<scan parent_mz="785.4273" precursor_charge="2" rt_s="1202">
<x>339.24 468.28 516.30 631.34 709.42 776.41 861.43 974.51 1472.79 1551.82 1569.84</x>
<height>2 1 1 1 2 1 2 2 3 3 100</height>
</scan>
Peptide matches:
  PKLEQLTEDLLDR - 90%
Monoisotopic mass: 1568.8410 Da
Backbone bonds with an ion: 7 of 12
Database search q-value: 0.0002
Order not shown by the fragments: K2-L3, T7-E8, L10-R13
Peak annotations: 339.24: b3, 468.28: b4, 516.30: y4, 631.34: y5, 709.42: b6, 776.41: prec-H2O++, 861.43: y7, 974.51: y8, 1472.79: y12, 1569.84: prec

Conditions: The sample originates from Akkermansia muciniphila ATCC BAA-835. Experimental condition: strain: ATCC BAA-835; treatment: monoculture; medium: BHI base medium; material: cell pellet; time: 24 h. Protein digestion was performed with trypsin. Acquisition instrument: timsTOF Pro.